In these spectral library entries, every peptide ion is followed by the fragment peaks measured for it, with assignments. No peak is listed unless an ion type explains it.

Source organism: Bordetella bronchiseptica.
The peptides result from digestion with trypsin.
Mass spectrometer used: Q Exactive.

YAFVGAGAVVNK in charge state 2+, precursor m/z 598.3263
120.081 <100%> = imm F; 136.076 <71%> = imm Y; 235.107 <61%> = b2; 207.112 <46%> = a2; 715.408 <33%> = y8; 219.149 <27%> = internal FV-28; 261.155 <21%> = y2; 129.102 <18%> = y1-18; 360.223 <18%> = y3; 382.175 <15%> = b3;
257.124 <13%> = internal GAGA; 814.475 <10%> = y9; 147.113 <9%> = y1; 587.350 <8%> = y6; 228.134 <8%> = internal VGA; 244.129 <6%> = y2-17; 247.144 <6%> = internal FV; 459.292 <6%> = y4; 961.550 <4%> = y10; 658.385 <4%> = y7;
186.087 <4%> = internal GAG; 130.086 <3%> = y1-17; 101.071 <3%> = internal GA-28; 304.164 <3%> = internal FVG; 143.117 <2%> = internal AV-28; 171.112 <2%> = internal AV; 129.066 <2%> = internal GA; 157.098 <2%> = internal VG; 299.170 <2%> = internal AGAV; 200.103 <2%> = internal AGA;
214.118 <2%> = internal VN
Reliability: 99%

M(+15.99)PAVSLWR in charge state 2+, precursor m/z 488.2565
561.316 <100%> = y4; 175.119 <98%> = y1; 181.097 <94%> = b2-64; 159.092 <80%> = imm W; 731.421 <58%> = y6; 660.385 <51%> = y5; 828.482 <43%> = y7; 245.095 <31%> = b2
Reliability: 99%